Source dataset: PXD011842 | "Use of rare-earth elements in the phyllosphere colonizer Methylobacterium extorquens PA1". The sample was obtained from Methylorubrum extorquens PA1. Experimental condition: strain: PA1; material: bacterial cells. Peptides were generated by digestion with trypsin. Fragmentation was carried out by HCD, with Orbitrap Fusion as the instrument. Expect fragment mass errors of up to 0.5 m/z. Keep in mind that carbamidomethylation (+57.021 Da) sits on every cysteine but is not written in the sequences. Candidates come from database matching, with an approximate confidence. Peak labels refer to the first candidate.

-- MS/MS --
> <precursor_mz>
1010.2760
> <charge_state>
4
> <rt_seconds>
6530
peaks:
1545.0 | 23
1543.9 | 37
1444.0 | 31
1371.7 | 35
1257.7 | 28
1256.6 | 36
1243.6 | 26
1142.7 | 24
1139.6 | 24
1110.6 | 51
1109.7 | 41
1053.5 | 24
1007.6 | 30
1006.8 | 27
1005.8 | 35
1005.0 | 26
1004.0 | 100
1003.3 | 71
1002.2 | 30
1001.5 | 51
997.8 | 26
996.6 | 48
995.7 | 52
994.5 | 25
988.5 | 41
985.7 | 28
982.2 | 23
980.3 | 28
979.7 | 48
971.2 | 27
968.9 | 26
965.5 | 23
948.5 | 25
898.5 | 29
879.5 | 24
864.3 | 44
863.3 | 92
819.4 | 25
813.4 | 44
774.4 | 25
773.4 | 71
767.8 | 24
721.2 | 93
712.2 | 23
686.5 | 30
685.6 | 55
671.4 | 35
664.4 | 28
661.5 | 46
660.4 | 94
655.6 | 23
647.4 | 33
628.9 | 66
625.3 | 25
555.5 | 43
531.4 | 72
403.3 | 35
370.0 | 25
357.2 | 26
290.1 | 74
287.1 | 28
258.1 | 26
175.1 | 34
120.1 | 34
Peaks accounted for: y1+ +R 175.1, y2+ +D 290.1, y3+ +I 403.3, y4+ +Q 531.4, y5+ +E 660.4, y6+ +L 773.4, y9+ +QQI 1142.7, y10+ +T 1243.6, y11+ +Q 1371.7, y13+ +TA 1543.9, b11+ 1109.7, b11++ 555.5, b12+ +F 1256.6, b12++ 628.9, b13++ +L 685.6, b14++ +A 721.2, b16++ +GQ 813.4, b17++ +V 863.3, b18++ +A 898.5, b9-H2O+ 879.5, p-H2O++++ 1005.8, F immonium 120.1, y5+ isotope 661.5, y6+ isotope 774.4, b12+ isotope 1257.7, y13+ isotope 1545.0
Match: MSQAVAHGDLVFLAGQVAADVVGTGVTAQTQQILEQIDR via the M+1 peak - fairly confident
PTMs: none
Monoisotopic mass: 4036.0688 Da
Protein: RidA family protein (KEC54_22610, A0A2N9AL20)
Position in protein: 12-50
Measured neutral mass: 4037.075 Da (M+1 peak)